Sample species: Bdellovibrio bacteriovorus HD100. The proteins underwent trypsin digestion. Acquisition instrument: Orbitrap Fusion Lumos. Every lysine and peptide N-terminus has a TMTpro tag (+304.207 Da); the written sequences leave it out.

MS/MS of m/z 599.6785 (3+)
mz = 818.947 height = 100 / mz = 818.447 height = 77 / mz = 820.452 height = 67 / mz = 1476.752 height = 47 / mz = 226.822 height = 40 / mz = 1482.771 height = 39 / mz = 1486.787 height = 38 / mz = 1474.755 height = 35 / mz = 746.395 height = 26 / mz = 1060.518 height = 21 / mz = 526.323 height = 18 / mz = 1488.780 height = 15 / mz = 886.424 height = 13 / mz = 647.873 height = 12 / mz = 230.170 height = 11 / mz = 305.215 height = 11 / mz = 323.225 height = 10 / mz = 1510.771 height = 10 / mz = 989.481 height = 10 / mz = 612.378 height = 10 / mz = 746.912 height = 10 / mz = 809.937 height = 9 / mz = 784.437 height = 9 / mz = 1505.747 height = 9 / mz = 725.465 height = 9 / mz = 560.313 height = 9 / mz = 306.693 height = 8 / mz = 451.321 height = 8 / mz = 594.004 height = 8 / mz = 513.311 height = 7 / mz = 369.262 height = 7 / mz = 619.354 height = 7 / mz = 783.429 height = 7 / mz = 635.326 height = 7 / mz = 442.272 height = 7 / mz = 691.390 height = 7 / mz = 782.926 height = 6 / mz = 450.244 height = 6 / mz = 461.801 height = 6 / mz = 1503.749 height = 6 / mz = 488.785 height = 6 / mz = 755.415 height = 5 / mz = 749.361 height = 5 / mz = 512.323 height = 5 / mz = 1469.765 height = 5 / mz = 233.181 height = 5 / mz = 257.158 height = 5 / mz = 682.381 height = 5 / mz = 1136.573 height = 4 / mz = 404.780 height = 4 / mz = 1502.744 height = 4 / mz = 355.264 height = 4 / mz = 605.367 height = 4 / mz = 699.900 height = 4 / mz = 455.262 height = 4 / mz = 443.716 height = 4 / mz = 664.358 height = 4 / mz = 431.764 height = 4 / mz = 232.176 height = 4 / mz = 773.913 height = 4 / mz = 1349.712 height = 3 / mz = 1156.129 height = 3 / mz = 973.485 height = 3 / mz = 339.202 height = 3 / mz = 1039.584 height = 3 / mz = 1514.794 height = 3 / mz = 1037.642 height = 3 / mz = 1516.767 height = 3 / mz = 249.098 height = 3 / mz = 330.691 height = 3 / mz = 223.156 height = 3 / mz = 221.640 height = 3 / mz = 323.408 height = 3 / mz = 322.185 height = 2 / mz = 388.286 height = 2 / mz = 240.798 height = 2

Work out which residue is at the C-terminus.
Arginine (R)

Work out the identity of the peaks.
560.313 y5 | 746.395 y6 +W | 989.481 y8 +NE | 1060.518 y9 +A | 369.262 b1++ +K | 404.780 b2++ +A | 461.801 b3++ +N | 526.323 b4++ +E | 647.873 b6++ +WG | 691.390 b7++ +S | 755.415 b8++ +Q | 682.381 b7-H2O++ | 746.912 b8-NH3++ | 594.004 prec-NH3+++ | 305.215 tag ion

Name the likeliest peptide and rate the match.
KANEWGSQIR, secure

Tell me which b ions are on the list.
b1, b2, b3, b4, b6, b7 and b8.

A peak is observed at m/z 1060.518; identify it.
Identity of m/z 1060.518: y9 - the last 9 residues (ANEWGSQIR), charge 1+.

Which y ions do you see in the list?
y5, y6, y8 and y9.

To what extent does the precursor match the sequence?
Using the theoretical m/z of 599.6803, one obtains an error of -3.0 ppm.